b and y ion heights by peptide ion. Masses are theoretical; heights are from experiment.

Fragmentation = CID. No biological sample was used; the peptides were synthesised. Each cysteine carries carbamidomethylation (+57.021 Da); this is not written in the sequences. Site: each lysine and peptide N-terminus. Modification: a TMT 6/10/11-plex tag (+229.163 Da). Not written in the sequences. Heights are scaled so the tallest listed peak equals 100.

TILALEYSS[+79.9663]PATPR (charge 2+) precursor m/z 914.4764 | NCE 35
1653.834; 10 [b13]
1556.781; 8 [b12]
1497.735; 2 [y13]
1455.733; 4 [b11]
1384.651; 4 [y12]
1287.644; 3 [b9]
1271.567; 7 [y11]
1200.530; 19 [y10]
1120.645; 17 [b8]
1087.446; 14 [y9]
1033.613; 18 [b7]
958.403; 9 [y8]
870.550; 100 [b6]
795.340; 34 [y7]
749.371; 28 [y13 2+]
741.507; 29 [b5]
708.308; 18 [y6]
636.287; 7 [y11 2+]
628.423; 21 [b4]
600.768; 11 [y10 2+]
557.386; 15 [b3]
544.226; 14 [y9 2+]
541.309; 45 [y5]
479.705; 3 [y8 2+]
444.302; 10 [b2]
398.173; 5 [y7 2+]
373.219; 9 [y3]
331.218; 5 [b1]
272.172; 7 [y2]

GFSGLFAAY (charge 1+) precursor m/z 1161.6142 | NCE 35
980.540; 100 [b8]
909.503; 95 [b7]
838.466; 71 [b6]
691.398; 42 [b5]
578.314; 17 [b4]
521.292; 8 [b3]
434.260; 5 [b2]

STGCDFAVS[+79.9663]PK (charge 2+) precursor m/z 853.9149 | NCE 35
1390.628; 1 [y10]
1331.554; 6 [b10]
1289.580; 1 [y9]
1234.501; 4 [b9]
1072.528; 3 [y7]
1067.503; 20 [b8]
968.435; 11 [b7]
957.501; 14 [y6]
897.397; 8 [b6]
810.432; 12 [y5]
750.329; 50 [b5]
739.395; 7 [y4]
640.327; 7 [y3]
635.302; 1 [b4]
616.783; 5 [y8 2+]
475.271; 3 [b3]
473.328; 100 [y2]
418.250; 1 [b2]
376.276; 24 [y1]
317.202; 3 [b1]

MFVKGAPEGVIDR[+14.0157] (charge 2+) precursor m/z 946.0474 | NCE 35
1702.960; 64 [b12]
1587.933; 3 [b11]
1530.884; 11 [y12]
1474.849; 8 [b10]
1383.816; 9 [y11]
1375.781; 3 [b9]
1318.759; 45 [b8]
1284.747; 19 [y10]
1189.717; 1 [b7]
1092.664; 55 [b6]
1021.627; 18 [b5]
964.605; 36 [b4]
927.489; 57 [y9]
870.468; 14 [y8]
851.984; 100 [b12 2+]
799.431; 40 [y7]
794.470; 29 [b11 2+]
765.946; 37 [y12 2+]
737.928; 39 [b10 2+]
702.378; 3 [y6]
692.411; 13 [y11 2+]
688.394; 18 [b9 2+]
659.883; 12 [b8 2+]
642.877; 9 [y10 2+]
607.348; 16 [b3]
573.336; 47 [y5]
546.836; 11 [b6 2+]
516.314; 3 [y4]
508.279; 23 [b2]
464.248; 1 [y9 2+]
417.246; 3 [y3]
400.219; 4 [y7 2+]
361.211; 11 [b1]
304.162; 1 [y2]

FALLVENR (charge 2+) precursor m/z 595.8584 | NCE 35
1016.598; 12 [b7]
902.555; 100 [b6]
814.478; 33 [y7]
773.512; 47 [b5]
743.441; 18 [y6]
674.444; 52 [b4]
630.357; 15 [y5]
561.360; 33 [b3]
517.273; 10 [y4]
448.276; 21 [b2]
418.204; 3 [y3]
377.239; 20 [b1]
289.162; 69 [y2]
175.119; 4 [y1]

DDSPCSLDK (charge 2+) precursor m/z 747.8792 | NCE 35
1150.561; 16 [y8]
1119.483; 80 [b8]
1035.534; 81 [y7]
1004.456; 8 [b7]
948.502; 45 [y6]
891.372; 6 [b6]
851.449; 7 [y5]
804.340; 6 [b5]
691.419; 11 [y4]
644.309; 2 [b4]
604.387; 7 [y3]
547.256; 27 [b3]
491.303; 12 [y2]
474.755; 2 [y6 2+]
460.224; 100 [b2]
376.276; 76 [y1]
346.213; 2 [y4 2+]
345.197; 22 [b1]

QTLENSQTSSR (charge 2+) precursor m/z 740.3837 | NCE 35
1305.648; 19 [b10]
1218.616; 11 [b9]
1131.584; 24 [b8]
1122.539; 100 [y10]
1030.537; 28 [b7]
1021.491; 32 [y9]
908.407; 39 [y8]
902.478; 20 [b6]
815.446; 20 [b5]
779.364; 65 [y7]
701.403; 100 [b4]
665.321; 28 [y6]
578.289; 7 [y5]
572.361; 28 [b3]
561.773; 3 [y10 2+]
459.276; 29 [b2]
450.231; 13 [y4]
358.229; 53 [b1]
349.183; 11 [y3]
262.151; 5 [y2]

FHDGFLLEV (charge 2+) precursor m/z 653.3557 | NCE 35
1059.583; 9 [b7]
946.498; 12 [b6]
929.473; 2 [y8]
833.414; 5 [b5]
792.414; 2 [y7]
686.346; 2 [b4]
629.324; 9 [b3]
620.365; 1 [y5]
594.816; 100 [b8 2+]
530.295; 45 [b7 2+]
514.298; 6 [b2]
473.753; 48 [b6 2+]
473.297; 2 [y4]
465.240; 7 [y8 2+]
417.211; 13 [b5 2+]
377.239; 1 [b1]
360.213; 2 [y3]
247.129; 1 [y2]

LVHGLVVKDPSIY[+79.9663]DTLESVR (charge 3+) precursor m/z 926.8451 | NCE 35
1474.646; 1 [y12]
1419.909; 3 [b9]
1359.619; 46 [y11]
1304.882; 1 [b8]
1302.708; 3 [b19 2+]
1262.566; 11 [y10]
1253.174; 1 [b18 2+]
1218.641; 4 [y19 2+]
1209.658; 5 [b17 2+]
1175.534; 2 [y9]
1169.106; 6 [y18 2+]
1145.137; 2 [b16 2+]
1100.577; 5 [y17 2+]
1088.595; 1 [b15 2+]
1072.066; 2 [y16 2+]
1062.450; 2 [y8]
1038.071; 7 [b14 2+]
1015.524; 3 [y15 2+]
980.557; 1 [b13 2+]
965.990; 3 [y14 2+]
947.624; 3 [b7]
916.456; 2 [y13 2+]
859.042; 6 [b12 2+]
848.556; 8 [b6]
819.421; 4 [y7]
802.500; 2 [b11 2+]
758.984; 2 [b10 2+]
749.487; 4 [b5]
737.827; 2 [y12 2+]
710.458; 100 [b9 2+]
704.394; 10 [y6]
652.945; 9 [b8 2+]
636.403; 3 [b4]
631.787; 2 [y10 2+]
603.346; 2 [y5]
579.382; 4 [b3]
490.262; 2 [y4]
474.316; 2 [b7 2+]
442.323; 6 [b2]
375.247; 1 [b5 2+]
361.219; 2 [y3]
343.254; 6 [b1]

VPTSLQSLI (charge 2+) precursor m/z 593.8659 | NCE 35
942.546; 27 [b7]
858.493; 45 [y8]
855.514; 18 [b6]
727.455; 18 [b5]
573.361; 18 [y5]
527.339; 100 [b3]
460.277; 18 [y4]
332.218; 9 [y3]
329.239; 55 [b1]
245.186; 9 [y2]

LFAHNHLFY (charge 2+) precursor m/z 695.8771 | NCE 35
1062.605; 2 [b7]
1048.500; 1 [y8]
949.521; 5 [b6]
901.432; 1 [y7]
830.394; 2 [y6]
812.462; 16 [b5]
698.419; 2 [b4]
605.340; 100 [b8 2+]
579.293; 4 [y4]
561.360; 8 [b3]
531.806; 88 [b7 2+]
490.323; 3 [b2]
475.264; 70 [b6 2+]
406.734; 4 [b5 2+]
349.713; 1 [b4 2+]
343.254; 2 [b1]